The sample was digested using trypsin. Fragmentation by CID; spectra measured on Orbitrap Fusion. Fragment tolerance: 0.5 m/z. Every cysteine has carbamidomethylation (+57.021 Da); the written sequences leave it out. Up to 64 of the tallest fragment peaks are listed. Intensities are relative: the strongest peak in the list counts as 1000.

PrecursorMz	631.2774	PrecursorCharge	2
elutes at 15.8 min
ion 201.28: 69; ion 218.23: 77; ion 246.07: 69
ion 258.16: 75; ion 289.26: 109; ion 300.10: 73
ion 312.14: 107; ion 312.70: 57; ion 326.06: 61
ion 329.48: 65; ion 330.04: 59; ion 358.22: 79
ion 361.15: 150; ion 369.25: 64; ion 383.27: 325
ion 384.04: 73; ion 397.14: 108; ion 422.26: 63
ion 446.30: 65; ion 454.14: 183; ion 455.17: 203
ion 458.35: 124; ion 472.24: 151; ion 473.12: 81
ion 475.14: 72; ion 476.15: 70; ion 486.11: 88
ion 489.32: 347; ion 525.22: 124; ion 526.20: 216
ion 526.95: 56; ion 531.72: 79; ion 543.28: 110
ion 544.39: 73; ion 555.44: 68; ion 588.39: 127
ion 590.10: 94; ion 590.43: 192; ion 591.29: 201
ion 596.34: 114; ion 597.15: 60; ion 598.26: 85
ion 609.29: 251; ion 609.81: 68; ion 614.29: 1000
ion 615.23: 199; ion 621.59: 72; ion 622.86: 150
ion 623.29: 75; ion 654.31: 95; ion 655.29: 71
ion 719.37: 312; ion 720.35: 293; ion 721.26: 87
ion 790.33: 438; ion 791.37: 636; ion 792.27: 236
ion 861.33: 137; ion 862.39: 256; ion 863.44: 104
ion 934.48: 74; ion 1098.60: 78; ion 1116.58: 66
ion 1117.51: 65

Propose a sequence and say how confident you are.
EAEAAAEDGEAAK, probability 99%

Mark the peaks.
y2 (218.23) | y3 (289.26) | b3-18 (312.14) | b3 (330.04) | b4-18 (383.27) | y9-18^2+ (422.26) | b5-18 (454.14) | b5-17 (455.17) | b5 (472.24) | y5 (475.14) | b6-18 (525.22) | b6 (543.28) | y6 (590.43) | b7-18 (654.31) | y7 (719.37) | y8 (790.33) | y9 (861.33)

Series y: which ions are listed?
y2, y3, y5, y6, y7, y8 and y9.